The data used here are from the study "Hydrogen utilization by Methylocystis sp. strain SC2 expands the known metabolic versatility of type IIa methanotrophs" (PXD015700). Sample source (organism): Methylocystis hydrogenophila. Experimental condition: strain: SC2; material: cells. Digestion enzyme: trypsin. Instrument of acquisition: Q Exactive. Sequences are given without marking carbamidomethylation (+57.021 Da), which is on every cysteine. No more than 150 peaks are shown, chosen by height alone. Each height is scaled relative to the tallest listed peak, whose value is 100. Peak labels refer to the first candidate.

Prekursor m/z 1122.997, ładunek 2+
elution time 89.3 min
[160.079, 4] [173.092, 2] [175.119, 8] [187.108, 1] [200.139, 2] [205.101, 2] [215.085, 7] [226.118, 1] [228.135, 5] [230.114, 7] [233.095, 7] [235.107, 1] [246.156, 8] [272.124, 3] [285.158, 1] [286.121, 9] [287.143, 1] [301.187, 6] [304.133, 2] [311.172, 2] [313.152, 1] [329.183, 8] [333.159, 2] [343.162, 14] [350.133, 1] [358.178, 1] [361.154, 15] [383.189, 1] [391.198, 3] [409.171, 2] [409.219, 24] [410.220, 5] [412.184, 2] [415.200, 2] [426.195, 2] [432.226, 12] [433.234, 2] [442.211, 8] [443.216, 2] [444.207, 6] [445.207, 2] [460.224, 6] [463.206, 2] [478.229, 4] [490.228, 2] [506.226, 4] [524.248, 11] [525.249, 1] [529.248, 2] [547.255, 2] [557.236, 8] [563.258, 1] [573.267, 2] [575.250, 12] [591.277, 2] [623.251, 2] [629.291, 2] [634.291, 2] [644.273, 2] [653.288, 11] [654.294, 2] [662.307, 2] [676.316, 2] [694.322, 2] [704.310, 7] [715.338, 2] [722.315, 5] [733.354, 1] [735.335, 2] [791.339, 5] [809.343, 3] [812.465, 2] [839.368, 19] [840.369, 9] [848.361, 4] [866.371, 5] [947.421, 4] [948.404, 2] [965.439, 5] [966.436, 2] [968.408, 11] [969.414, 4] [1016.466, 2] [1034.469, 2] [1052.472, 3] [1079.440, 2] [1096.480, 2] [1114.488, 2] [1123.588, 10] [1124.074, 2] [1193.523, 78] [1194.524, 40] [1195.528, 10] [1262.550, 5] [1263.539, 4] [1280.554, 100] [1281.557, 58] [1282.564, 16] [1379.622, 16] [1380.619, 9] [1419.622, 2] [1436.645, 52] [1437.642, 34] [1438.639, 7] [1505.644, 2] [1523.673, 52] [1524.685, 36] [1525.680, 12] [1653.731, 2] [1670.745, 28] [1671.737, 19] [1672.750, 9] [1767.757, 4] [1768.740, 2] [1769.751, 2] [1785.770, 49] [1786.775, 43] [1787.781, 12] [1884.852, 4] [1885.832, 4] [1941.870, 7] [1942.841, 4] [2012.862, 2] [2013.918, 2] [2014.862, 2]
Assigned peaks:
  1280.554 y10
  1193.523 y9
  1281.557 y10 13C
  1436.645 y12
  1523.673 y13
  1785.770 y15
  1786.775 y15 13C
  1194.524 y9 13C
  1524.685 y13 13C
  1437.642 y12 13C
  1670.745 y14
  409.219 y3
  1671.737 y14 13C
  839.368 y6
  1282.564 y10 13C2
  1379.622 y11
  361.154 b4
  343.162 AGVD internal
  432.226 a5
  1525.680 y13 13C2
  1787.781 y15 13C2
  575.250 b6
  524.248 y4
  968.408 y7
  653.288 y5
  1195.528 y9 13C2
  840.369 y6 13C
  1672.750 y14 13C2
  1380.619 y11 13C
  286.121 b3-H2O
  175.119 y1
  329.183 TAGV internal
  442.211 b5-H2O
  557.236 b6-H2O
  246.156 y2
  230.114 TAG internal
  1438.639 y12 13C2
  215.085 b2-H2O
  233.095 b2
  704.310 b7-H2O
  1941.870 y17
  460.224 b5
  791.339 b8-H2O
  866.371 b9
  1262.550 y10-H2O
  722.315 b7
  410.220 y3 13C
  965.439 b10
  228.135 AGV internal
  1884.852 y16
  848.361 b9-H2O
  947.421 b10-H2O
  1767.757 y15-H2O
  969.414 y7 13C
  809.343 b8
  272.124 GVD internal
  391.198 FSGV internal
  1052.472 b11
  304.133 b3
  333.159 a4
  694.322 a7
  205.101 a2
  1079.440 y8-NH3
  1419.622 y12-NH3
  1114.488 p-NH3++
  654.294 y5 13C
  1653.731 y14-NH3
  433.234 a5 13C
  1034.469 b11-H2O
  443.216 b5-H2O 13C
  966.436 b10 13C
  547.255 a6
  173.092 TA internal
  350.133 DFS internal
  235.107 FS internal
  525.249 y4 13C
  187.108 VS internal
  226.118 PQ internal
  313.152 SPQ internal
ID: MTAGVDFSGVSPQEWEDYAR - 0.99
Modifications: none | Monoisotopic mass: 2243.9793 Da | Measured neutral mass: 2243.979 Da | Order not fixed by the main ion series: M1-T2, P12-Q13